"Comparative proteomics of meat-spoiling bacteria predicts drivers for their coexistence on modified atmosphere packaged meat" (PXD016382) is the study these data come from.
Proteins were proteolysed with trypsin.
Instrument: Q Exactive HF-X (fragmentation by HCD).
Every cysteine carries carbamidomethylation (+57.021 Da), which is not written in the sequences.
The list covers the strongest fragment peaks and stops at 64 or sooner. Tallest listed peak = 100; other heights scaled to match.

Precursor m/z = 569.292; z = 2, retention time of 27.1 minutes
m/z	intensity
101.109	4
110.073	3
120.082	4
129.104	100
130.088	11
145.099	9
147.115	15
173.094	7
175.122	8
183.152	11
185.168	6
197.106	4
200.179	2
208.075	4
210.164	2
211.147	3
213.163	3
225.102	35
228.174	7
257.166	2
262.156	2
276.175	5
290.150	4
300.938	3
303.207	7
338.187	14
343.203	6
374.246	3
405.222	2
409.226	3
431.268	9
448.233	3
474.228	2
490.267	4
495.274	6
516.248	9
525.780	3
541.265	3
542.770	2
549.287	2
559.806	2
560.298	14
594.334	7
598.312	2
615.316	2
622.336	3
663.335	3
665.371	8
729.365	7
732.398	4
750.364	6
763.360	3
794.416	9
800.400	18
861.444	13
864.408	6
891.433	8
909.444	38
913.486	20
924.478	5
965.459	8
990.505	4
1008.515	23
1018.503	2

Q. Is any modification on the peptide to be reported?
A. No modifications to list.

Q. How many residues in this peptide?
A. 10 residues.

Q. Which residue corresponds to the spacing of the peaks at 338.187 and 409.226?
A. The difference is 71.039, which corresponds to alanine (A), residue mass 71.037.

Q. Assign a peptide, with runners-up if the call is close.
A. SHLANVPEDR 0.99

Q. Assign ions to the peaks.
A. imm H = 110.073; y1 = 175.122; a2 = 197.106; b2 = 225.102; y2 = 290.150; b3 = 338.187; b4 = 409.226; y4 = 516.248; y9 2+ = 525.780; y5 = 615.316; b6 = 622.336; y6 = 729.365; y7 = 800.400; y8 = 913.486
Likely interfering peptide: KVDEAYGAGVK, 2+, precursor 568.81. Ions: y1 = 147.115; b2 = 228.174; y3 = 303.207; b3 = 343.203; y4 = 374.246; y5 = 431.268; y6 = 594.334; y7 = 665.371; y8 = 794.416; b9 = 891.433; y9 = 909.444; b10 = 990.505; y10 = 1008.515